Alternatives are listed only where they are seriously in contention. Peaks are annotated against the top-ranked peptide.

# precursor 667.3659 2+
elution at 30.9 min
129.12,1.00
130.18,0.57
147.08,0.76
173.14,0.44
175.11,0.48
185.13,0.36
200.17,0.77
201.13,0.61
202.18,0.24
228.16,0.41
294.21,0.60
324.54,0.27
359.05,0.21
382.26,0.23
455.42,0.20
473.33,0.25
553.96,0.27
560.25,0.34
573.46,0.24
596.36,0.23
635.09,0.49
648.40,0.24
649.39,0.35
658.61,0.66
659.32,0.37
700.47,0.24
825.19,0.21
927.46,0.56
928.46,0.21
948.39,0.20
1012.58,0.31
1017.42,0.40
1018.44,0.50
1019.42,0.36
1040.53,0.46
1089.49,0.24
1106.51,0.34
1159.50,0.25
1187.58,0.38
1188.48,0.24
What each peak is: y1-H2O = 129.12, y1 = 147.08, a2 = 200.17, b2 = 228.16, y2 = 294.21, y9 2+ = 553.96, prec-H2O 2+ = 658.61, prec-NH3 2+ = 659.32, b8 = 927.46, b8 isotope = 928.46, b9 = 1040.53, y9-NH3 = 1089.49, y9 = 1106.51, a10 = 1159.50, b10 = 1187.58, b10 isotope = 1188.48
Putative peptide: NIVDRTNNLFK - near certain
Modifications: none
Molecular formula: C58H96N18O18
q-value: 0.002
Protein's organism: Mus musculus
Observed mass: 1332.717 Da

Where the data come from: The protein sample was treated with trypsin for digestion. The peptide ions were fragmented by HCD; the mass spectrometer was Orbitrap Fusion. Low-resolution MS/MS; allow 0.5 m/z on fragment masses.